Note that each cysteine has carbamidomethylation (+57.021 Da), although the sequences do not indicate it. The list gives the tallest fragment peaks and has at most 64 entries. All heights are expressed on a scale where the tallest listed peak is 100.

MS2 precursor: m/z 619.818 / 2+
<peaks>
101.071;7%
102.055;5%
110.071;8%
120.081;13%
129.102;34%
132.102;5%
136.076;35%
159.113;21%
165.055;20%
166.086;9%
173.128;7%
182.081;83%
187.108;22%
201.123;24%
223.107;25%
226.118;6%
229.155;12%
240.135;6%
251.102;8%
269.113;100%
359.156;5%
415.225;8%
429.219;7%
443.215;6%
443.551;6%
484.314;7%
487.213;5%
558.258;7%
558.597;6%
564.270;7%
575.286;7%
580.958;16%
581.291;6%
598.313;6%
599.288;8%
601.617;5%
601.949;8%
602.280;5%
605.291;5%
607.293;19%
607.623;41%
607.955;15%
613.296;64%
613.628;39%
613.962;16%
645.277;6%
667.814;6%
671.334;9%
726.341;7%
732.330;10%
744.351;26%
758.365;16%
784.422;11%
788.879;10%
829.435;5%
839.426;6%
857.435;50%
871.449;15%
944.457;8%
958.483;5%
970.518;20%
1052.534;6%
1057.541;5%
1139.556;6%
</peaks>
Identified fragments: {"269.113": "y2", "182.081": "y1", "857.435": "b8", "136.076": "immonium Y", "744.351": "b7", "201.123": "int IS", "187.108": "b2", "159.113": "a2", "970.518": "b9", "251.102": "y2-H2O", "429.219": "b8++", "726.341": "b7-H2O", "484.314": "int KEII", "101.071": "immonium Q", "173.128": "int IS-CO", "1052.534": "y9", "839.426": "b8-H2O", "226.118": "b3-H2O", "1139.556": "y10", "359.156": "b4", "829.435": "a8", "102.055": "immonium E", "487.213": "b5", "1057.541": "b10"}
Interpretation: VSGDQKEIISY (near certain, 99%)
Modifications: none | Calculated mass: 1237.6190 Da | Intensity explained: 47% | Cleavages seen: 8 of 10 | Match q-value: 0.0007 | Measured neutral mass: 1237.621 Da | Residues the ladder does not order: G3-D4, K6-E7

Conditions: The sample comes from Homo sapiens. Sample details: material: prefrontal cortex, sarkosyl-insoluble filament extract; clinical group: FTLD-TDP type C; extract: sarkosyl-insoluble, chymotrypsin digest; fraction: 1. Enzyme: chymotrypsin. MS instrument: Q Exactive Plus | fragmentation: HCD.